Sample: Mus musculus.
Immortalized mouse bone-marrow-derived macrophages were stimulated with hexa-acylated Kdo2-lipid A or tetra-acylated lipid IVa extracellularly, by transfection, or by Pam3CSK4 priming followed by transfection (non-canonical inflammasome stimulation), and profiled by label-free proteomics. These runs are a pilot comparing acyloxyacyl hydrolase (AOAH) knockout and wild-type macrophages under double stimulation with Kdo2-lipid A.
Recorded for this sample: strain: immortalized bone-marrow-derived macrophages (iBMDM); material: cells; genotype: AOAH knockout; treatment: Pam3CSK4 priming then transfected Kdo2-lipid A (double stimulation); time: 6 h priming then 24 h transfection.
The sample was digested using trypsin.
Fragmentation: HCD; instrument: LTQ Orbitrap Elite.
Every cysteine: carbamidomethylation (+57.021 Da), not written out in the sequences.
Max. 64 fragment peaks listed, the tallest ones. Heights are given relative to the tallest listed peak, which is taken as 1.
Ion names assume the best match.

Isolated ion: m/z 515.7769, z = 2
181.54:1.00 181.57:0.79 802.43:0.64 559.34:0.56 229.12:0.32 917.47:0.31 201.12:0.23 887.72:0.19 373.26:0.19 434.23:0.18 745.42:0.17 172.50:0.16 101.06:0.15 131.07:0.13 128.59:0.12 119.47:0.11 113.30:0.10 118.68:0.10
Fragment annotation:
802.43: y6
559.34: y4
229.12: b2
917.47: y7
201.12: a2
373.26: y3
745.42: y5
Best candidate: LDGWWVVR - very strong
Mods: none | Calculated mass: 1029.5396 Da | Precursor error: -0.3 ppm | Matched intensity: 45% | Cleavages seen: 5 of 7 | Protein match: Neutrophil cytosol factor 1 (Ncf1, Q09014) | Location: 260-267 | Protein's organism: Mus musculus | Termini: one end was not made by the enzyme | Residues whose order the peaks leave open: V6-R8